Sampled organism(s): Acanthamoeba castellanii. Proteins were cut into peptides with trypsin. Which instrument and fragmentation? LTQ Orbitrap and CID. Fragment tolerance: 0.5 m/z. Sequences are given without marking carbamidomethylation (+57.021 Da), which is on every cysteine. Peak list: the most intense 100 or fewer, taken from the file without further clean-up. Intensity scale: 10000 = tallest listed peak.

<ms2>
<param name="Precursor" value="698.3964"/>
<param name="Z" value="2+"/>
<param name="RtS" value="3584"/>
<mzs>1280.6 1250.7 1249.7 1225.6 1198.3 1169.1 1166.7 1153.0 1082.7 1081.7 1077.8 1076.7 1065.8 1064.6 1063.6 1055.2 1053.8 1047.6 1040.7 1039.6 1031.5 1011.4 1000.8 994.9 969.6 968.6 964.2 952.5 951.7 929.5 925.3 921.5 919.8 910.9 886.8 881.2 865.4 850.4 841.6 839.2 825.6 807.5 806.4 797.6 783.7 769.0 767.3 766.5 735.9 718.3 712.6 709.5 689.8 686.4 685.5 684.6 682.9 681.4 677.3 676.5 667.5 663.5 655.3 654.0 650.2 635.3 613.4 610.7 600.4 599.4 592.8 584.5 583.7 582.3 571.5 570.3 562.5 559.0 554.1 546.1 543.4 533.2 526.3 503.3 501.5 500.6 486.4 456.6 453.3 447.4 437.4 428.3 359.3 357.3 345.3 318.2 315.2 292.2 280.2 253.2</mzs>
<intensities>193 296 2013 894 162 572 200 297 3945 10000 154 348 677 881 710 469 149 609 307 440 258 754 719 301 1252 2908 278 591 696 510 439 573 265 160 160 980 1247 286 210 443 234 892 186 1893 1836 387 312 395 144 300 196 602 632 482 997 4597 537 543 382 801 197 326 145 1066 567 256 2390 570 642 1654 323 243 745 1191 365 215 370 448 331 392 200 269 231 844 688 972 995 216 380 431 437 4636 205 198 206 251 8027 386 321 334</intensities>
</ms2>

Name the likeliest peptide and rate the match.
NLEELIANALPAK
Certainty: 0.99

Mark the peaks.
| m/z | ion |
|---|---|
| 1081.7 | b10+ |
| 315.2 | y3+ |
| 428.3 | y4+ |
| 684.6 | y7+ |
| 1082.7 | b10+ 13C |
| 968.6 | b9+ |
| 613.4 | y6+ |
| 1249.7 | b12+ |
| 797.6 | y8+ |
| 783.7 | b7+ |
| 599.4 | b5+ |
| 969.6 | b9+ 13C |
| 582.3 | b5-NH3+ |
| 685.5 | y7+ 13C |
| 486.4 | b4+ |
| 1064.6 | b10-NH3+ |
| 1063.6 | b10-H2O+ |
| 1065.8 | b10-NH3+ 13C |
| 600.4 | b5+ 13C |
| 1039.6 | y10+ |
| 766.5 | b7-NH3+ |
| 571.5 | a5+ |
| 1040.7 | y10+ 13C |
| 1250.7 | b12+ 13C |
| 712.6 | b6+ |

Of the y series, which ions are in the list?
y3, y4, y6, y7, y8 and y10.

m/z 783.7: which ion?
The signal at m/z 783.7 is annotated b7+: the first 7 residues (NLEELIA), charge 1+.

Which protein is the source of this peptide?
Chorismate mutase, putative (ACA1_069820, L8HDT6), residues 26 to 38.

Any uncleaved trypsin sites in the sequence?
The peptide contains none.